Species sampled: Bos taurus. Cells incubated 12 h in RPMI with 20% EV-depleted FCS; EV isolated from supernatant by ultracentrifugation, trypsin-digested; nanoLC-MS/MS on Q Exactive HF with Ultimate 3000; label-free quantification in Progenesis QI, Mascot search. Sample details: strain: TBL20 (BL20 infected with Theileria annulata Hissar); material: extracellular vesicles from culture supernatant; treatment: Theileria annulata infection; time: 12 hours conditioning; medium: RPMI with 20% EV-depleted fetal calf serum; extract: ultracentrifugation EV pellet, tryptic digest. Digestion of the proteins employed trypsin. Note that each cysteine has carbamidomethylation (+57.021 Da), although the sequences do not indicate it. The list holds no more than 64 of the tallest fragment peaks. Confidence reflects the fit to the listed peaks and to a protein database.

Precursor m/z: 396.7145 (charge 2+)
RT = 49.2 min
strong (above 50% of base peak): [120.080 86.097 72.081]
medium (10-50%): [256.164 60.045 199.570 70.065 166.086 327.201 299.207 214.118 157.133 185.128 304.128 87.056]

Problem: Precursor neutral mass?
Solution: Neutral mass = 2 × (m/z − 1.00728) = 791.414 Da.

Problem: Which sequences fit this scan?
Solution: {"LAAAVSNF": "95%"}

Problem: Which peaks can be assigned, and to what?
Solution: 60.045: immonium S, 72.081: immonium V, 86.097: immonium L/I, 87.056: immonium N, 120.080: immonium F, 157.133: a2, 166.086: y1, 185.128: b2, 214.118: internal AAA, 256.164: b3, 299.207: a4, 327.201: b4

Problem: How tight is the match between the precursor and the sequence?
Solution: Theory gives m/z 396.7162; the error is then -4.2 ppm.